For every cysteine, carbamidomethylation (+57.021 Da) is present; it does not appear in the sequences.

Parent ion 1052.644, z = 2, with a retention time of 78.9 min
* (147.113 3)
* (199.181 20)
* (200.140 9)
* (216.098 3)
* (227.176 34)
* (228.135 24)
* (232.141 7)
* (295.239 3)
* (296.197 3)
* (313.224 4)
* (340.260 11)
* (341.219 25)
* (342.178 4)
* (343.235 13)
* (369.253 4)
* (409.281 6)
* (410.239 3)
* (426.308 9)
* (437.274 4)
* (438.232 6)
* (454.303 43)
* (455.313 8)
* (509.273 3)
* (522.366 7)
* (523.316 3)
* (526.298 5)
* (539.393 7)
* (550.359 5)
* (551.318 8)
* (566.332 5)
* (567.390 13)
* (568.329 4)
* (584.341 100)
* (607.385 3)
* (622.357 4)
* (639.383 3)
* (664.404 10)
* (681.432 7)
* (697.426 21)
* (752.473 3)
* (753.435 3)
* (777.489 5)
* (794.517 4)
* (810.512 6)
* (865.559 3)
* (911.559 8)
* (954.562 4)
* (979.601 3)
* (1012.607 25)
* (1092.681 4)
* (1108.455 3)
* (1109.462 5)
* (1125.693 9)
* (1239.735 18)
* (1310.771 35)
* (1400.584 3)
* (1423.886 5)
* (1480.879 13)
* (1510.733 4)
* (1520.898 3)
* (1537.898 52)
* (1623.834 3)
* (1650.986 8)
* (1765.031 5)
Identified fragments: 147.113: y1, 343.235: y3, 584.341: y6, 697.426: y7, 810.512: y8, 911.559: y9, 1012.607: y10, 1125.693: y11, 1239.735: y12, 1310.771: y13, 1480.879: y15, 1537.898: y16, 1650.986: y17, 1765.031: y18, 227.176: b2, 340.260: b3, 454.303: b4, 567.390: b5, 681.432: b7, 794.517: b8, 865.559: b9, 979.601: b10, 1092.681: b11, 566.332: y6-18, 437.274: b4-17, 550.359: b5-17, 607.385: b6-17, 664.404: b7-17, 777.489: b8-17, 199.181: a2, 426.308: a4, 539.393: a5, 200.140: int. LN-28, 228.135: int. LN, 341.219: int. ILN, 342.178: int. NIGG, 438.232: int. PGSPV, 455.313: b4 iso1
Peptide: IILNIGGIANITTLLPGSPVK [almost certain, 99%]
Theoretical neutral mass: 2103.2667 Da
Intensity explained: 85%
Backbone bonds with an ion: 16 of 20
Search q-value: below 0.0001
Protein match: Anhydro-N-acetylmuramic acid kinase (anmK, Q7N3W4)
Position in protein: 166-186
Species: Photorhabdus laumondii
Neutral mass: 2103.273 Da
Order not fixed by the main ion series: P16-S18, P19-V20

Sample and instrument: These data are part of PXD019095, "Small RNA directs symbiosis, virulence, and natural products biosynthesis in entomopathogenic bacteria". Organism: Photorhabdus laumondii. The proteins had been digested by trypsin. Tandem mass spectra were obtained on Q Exactive.